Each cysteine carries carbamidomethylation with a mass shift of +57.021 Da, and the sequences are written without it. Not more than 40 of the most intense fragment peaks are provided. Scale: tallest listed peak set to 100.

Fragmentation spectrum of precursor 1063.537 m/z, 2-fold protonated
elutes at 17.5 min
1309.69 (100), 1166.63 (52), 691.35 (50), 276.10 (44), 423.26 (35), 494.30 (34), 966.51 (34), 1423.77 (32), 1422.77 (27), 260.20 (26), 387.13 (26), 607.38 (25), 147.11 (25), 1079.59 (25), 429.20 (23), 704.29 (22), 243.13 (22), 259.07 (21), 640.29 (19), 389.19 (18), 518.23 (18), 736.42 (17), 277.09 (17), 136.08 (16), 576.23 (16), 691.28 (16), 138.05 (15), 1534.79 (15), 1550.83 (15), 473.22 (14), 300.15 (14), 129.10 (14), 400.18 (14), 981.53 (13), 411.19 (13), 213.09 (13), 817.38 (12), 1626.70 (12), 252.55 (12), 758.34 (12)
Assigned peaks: y1-H2O 129.10, immonium Y 136.08, y1 147.11, int LE 243.13, int EM[+15.9949]-H2O 259.07, y2 260.20, int M[+15.9949]Q 276.10, int EM[+15.9949] 277.09, b3 300.15, int M[+15.9949]QI 389.19, b4-H2O 411.19, y3 423.26, b4 429.20, int LTEE 473.22, y4 494.30, int LEM[+15.9949]Q 518.23, b5 576.23, y5 607.38, b6-CH4SO 640.29, b6 704.29, y6 736.42, b7 817.38, y8 966.51, y9 1079.59, y10 1166.63, y11 1309.69, y12 1422.77, y12 M+1 1423.77, y13 1550.83
Peptide candidates: {"ADLEM[+15.9949]QIE[+14.0157]SLTEELAYLK": "90%"}
Bond coverage: 14 of 17
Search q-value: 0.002
Measured neutral mass: 2125.059 Da
Order taken from the database: A1-L3, T11-E12

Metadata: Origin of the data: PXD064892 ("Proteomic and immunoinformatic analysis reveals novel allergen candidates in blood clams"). The peptides result from digestion with trypsin. Run on Orbitrap Exploris 240.